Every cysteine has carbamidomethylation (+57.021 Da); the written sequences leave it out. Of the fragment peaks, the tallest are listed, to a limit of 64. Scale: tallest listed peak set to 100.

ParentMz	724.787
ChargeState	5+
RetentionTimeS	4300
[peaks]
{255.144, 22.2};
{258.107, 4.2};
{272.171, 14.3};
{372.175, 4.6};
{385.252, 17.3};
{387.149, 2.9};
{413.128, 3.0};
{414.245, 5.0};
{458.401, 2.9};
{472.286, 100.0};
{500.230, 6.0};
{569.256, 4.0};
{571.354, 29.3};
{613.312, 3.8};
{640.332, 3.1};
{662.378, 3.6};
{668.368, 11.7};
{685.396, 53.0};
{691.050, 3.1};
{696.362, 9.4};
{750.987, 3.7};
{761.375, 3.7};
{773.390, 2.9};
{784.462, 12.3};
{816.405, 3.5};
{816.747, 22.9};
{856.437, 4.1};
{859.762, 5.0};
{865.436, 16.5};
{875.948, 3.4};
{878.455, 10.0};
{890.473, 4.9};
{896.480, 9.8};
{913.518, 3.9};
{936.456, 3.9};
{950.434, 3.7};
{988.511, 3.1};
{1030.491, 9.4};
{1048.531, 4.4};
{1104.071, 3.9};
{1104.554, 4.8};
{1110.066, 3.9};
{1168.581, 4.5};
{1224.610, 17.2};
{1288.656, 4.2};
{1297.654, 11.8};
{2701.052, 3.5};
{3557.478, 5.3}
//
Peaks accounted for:
272.171,y2+ +PR
385.252,y3+ +L
472.286,y4+ +S
571.354,y5+ +V
685.396,y6+ +N
784.462,y7+ +V
372.175,b3+ +IEE
500.230,b4+ +Q
613.312,b5+ +L
875.948,b14++
988.511,b16++ +KP
1110.066,b18++ +EN
816.405,b20+++ +LD
1297.654,b21++ +F
865.436,b21+++
255.144,y2-NH3+
668.368,y6-NH3+
896.480,y8-NH3+
1288.656,b21-H2O++
258.107,internal EQ
387.149,internal EEQ
569.256,internal PENLD
ID: IEEQLTLEKLHEWTKPENLDFIEVNVSLPR (99%)
Molecular formula: C164H259N41O51; Calculated monoisotopic mass: 3618.8934 Da; Share of listed intensity explained: 69%; Cleavages seen: 14 of 29; Taxon: Homo sapiens; Stretches of unproven order: I1-E3, T6-T14, K15-P16, E17-N18, L19-D20, I22-E23, P29-R30

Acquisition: Source organism: Homo sapiens. Conditions of this sample: material: urine; method: MStern blot, Q Exactive, 75 min gradient, DDA. The digesting enzyme was trypsin. Note that fragmentation was by HCD.